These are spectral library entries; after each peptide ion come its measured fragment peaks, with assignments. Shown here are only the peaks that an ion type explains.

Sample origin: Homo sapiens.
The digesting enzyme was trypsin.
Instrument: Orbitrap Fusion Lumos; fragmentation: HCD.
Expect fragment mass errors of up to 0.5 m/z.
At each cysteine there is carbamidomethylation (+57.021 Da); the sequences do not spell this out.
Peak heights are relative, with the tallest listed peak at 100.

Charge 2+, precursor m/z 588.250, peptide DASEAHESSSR
m/z=159.0 | intensity=9 | ann=a2
m/z=175.2 | intensity=4 | ann=y1
m/z=187.0 | intensity=10 | ann=b2
m/z=274.1 | intensity=5 | ann=b3
m/z=351.8 | intensity=19 | ann=y6(2+)
m/z=385.2 | intensity=5 | ann=b4-18
m/z=387.4 | intensity=14 | ann=y7(2+)
m/z=403.2 | intensity=6 | ann=b4
m/z=436.2 | intensity=12 | ann=y4
m/z=437.2 | intensity=3 | ann=y4 iso1
m/z=495.2 | intensity=20 | ann=y9(2+)
m/z=530.9 | intensity=12 | ann=y10(2+)
m/z=565.2 | intensity=17 | ann=y5
m/z=566.2 | intensity=8 | ann=y5 iso1
m/z=579.1 | intensity=100 | ann=prec-18(2+)
m/z=611.2 | intensity=6 | ann=b6
m/z=702.3 | intensity=19 | ann=y6
m/z=703.3 | intensity=6 | ann=y6 iso1
m/z=740.3 | intensity=3 | ann=b7
m/z=773.3 | intensity=15 | ann=y7
m/z=774.3 | intensity=6 | ann=y7 iso1
m/z=902.4 | intensity=9 | ann=y8
m/z=903.3 | intensity=4 | ann=y8 iso1
m/z=989.4 | intensity=7 | ann=y9
m/z=990.4 | intensity=3 | ann=y9 iso1
Conf.: 0.99